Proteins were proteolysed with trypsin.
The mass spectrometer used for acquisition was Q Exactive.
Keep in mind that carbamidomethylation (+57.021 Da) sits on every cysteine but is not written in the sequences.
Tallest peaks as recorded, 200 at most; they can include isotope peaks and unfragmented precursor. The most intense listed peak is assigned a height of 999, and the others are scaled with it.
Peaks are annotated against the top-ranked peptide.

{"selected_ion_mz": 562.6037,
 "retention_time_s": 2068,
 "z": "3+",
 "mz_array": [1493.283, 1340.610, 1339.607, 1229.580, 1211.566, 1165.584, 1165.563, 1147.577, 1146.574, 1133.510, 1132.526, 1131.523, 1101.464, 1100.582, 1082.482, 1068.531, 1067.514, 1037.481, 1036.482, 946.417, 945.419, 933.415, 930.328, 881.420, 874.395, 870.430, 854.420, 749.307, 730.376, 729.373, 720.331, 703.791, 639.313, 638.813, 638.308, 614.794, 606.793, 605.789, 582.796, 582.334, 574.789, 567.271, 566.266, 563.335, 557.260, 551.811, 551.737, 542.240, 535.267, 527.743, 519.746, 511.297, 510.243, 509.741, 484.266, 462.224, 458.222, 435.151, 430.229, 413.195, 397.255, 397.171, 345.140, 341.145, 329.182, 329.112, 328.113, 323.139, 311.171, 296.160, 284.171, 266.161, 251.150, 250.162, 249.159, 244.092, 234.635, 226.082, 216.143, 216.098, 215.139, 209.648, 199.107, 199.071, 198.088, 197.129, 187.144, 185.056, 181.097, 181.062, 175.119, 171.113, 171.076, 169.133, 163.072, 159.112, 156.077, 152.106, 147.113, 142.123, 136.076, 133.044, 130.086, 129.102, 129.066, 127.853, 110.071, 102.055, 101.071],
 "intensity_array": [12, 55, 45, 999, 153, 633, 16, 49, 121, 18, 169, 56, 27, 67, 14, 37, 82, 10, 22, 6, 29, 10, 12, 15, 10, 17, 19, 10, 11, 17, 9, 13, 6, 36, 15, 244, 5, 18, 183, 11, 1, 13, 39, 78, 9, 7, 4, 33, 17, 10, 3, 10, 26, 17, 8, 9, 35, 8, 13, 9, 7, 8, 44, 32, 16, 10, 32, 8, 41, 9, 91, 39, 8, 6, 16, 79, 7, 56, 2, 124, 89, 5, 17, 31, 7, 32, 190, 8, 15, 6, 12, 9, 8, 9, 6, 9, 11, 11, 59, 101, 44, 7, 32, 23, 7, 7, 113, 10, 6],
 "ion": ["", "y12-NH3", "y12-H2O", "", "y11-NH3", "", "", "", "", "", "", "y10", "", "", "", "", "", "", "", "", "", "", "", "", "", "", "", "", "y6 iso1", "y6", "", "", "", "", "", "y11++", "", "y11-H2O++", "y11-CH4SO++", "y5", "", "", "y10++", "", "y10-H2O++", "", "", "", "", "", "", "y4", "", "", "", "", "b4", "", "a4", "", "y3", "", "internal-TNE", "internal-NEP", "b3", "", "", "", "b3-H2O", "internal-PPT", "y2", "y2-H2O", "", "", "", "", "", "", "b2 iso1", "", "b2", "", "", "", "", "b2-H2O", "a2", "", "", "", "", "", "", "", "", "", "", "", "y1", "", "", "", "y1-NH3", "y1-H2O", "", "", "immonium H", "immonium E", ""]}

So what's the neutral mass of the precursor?
The value is 1684.789 Da, the product of (m/z − 1.00728) and 3.

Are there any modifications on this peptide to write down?
Yes, the peptide is modified: oxidation on M9 and oxidation on M10.

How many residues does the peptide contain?
It contains 15 residues.

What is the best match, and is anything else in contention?
ITNEPPTGM[+15.9949]M[+15.9949]ANIHK (99%)

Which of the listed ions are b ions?
b2, b3 and b4.